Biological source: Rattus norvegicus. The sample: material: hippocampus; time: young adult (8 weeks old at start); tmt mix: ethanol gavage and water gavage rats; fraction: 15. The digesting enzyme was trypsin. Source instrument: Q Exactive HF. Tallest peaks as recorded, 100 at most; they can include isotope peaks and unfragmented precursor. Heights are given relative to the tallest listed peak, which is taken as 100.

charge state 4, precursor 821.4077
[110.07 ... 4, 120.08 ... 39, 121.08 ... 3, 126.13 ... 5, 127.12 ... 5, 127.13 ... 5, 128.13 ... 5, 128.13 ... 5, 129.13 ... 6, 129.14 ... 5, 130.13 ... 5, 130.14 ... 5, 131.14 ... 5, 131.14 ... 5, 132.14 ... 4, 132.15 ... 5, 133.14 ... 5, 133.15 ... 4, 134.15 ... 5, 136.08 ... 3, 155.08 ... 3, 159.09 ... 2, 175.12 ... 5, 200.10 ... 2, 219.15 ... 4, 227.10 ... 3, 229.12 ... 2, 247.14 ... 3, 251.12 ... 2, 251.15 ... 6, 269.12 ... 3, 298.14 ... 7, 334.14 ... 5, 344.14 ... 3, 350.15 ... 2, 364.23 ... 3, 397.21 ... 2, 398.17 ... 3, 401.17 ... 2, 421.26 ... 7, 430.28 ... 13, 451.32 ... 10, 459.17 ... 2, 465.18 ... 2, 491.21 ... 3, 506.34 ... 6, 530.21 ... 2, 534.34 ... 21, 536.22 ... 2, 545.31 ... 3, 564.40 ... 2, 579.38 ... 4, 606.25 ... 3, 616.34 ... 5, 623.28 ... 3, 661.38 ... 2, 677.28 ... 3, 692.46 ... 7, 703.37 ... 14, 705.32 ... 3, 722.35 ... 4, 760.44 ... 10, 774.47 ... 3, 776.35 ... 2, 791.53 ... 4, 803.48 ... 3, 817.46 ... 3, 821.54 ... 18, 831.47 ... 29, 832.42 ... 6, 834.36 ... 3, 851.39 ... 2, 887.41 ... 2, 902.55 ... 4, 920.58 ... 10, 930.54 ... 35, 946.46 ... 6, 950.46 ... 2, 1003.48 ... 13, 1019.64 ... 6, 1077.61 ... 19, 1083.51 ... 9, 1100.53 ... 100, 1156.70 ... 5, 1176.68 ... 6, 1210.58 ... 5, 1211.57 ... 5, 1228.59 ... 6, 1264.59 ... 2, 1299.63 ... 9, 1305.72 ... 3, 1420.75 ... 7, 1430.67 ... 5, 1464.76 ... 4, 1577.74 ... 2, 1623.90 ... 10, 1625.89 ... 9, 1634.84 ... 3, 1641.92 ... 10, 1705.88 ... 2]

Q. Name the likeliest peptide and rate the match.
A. LHLGIPEAVFVEDVDAFMAQPGNESADAALR
Match probability: 0.99

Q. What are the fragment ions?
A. 175.12 [y1]; 430.28 [y4]; 545.31 [y5]; 616.34 [y6]; 703.37 [y7]; 832.42 [y8]; 946.46 [y9]; 1003.48 [y10]; 1100.53 [y11]; 1228.59 [y12]; 1299.63 [y13]; 1430.67 [y14]; 1577.74 [y15]; 251.15 [b2]; 364.23 [b3]; 421.26 [b4]; 534.34 [b5]; 760.44 [b7]; 831.47 [b8]; 930.54 [b9]; 1077.61 [b10]; 1176.68 [b11]; 1305.72 [b12]; 1420.75 [b13]; 1634.84 [b15]; 1705.88 [b16]; 1083.51 [y11-NH3]; 1210.58 [y12-H2O]; 1211.57 [y12-NH3]; 506.34 [a5]; 803.48 [a8]; 902.55 [a9]; 155.08 [int. PG]; 200.10 [int. AQ]; 219.15 [int. VF-CO]; 227.10 [int. PE]; 229.12 [int. VE]; 247.14 [int. VF]; 269.12 [int. PGN]; 298.14 [int. PEA]; 334.14 [int. DAF]; 344.14 [int. VED]; 350.15 [int. AFM]; 397.21 [int. GIPE]; 398.17 [int. PGNE]; 401.17 [int. DVDA]; 459.17 [int. EDVD]; 465.18 [int. DAFM]; 491.21 [int. FVED]; 110.07 [H immonium]; 120.08 [F immonium]; 126.13 [reporter]; 127.12 [reporter]; 127.13 [reporter]; 128.13 [reporter]; 128.13 [reporter]; 129.13 [reporter]; 129.14 [reporter]; 130.13 [reporter]; 130.14 [reporter]; 131.14 [reporter]; 131.14 [reporter]; 132.14 [reporter]; 132.15 [reporter]; 133.14 [reporter]; 133.15 [reporter]; 134.15 [reporter]; 121.08 [F immonium isotope]

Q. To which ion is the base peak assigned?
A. Assignment for m/z 1100.53: y11, i.e. the last 11 residues (PGNESADAALR), charge 1+.

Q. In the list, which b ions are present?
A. b2, b3, b4, b5, b7, b8, b9, b10, b11, b12, b13, b15 and b16.

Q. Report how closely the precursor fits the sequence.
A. Using the theoretical m/z of 821.4079, one obtains an error of -0.3 ppm.

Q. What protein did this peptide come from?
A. Prefoldin subunit 3 (Vbp1, A6KU95), residues 18 to 48.